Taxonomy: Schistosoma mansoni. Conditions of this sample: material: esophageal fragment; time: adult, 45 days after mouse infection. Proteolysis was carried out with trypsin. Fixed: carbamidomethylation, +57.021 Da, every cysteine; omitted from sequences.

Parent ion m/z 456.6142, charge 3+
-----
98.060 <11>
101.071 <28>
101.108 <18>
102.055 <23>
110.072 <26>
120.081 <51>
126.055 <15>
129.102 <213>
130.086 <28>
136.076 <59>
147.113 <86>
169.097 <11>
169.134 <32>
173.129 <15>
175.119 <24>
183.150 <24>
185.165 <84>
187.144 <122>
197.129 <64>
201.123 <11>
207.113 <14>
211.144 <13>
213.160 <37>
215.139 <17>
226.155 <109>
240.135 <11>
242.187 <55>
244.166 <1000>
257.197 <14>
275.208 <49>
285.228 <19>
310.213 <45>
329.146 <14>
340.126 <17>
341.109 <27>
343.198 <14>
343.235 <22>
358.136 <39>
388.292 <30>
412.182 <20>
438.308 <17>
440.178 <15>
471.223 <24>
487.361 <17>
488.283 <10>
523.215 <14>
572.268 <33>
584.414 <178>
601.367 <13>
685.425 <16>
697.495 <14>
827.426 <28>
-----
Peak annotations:
101.071  imm. Q
101.108  imm. K
129.102  y1-18
130.086  y1-17
147.113  y1
187.144  a2
197.129  b2-18
215.139  b2
257.197  y2-18
275.208  y2
310.213  internal-VIP
329.146  internal-NDV
343.198  b3
358.136  internal-QND
388.292  y3
438.308  internal-PVLK
471.223  internal-IQND
487.361  y4
572.268  b5
584.414  y5
697.495  y6
Rank 1: TIQNDVIPVLKK
Assignment confidence: 0.99
Mods: none; Monoisotopic mass: 1366.8184 Da; Cleavages seen: 9 of 11; Taxon: Schistosoma mansoni; Measured neutral mass: 1366.821 Da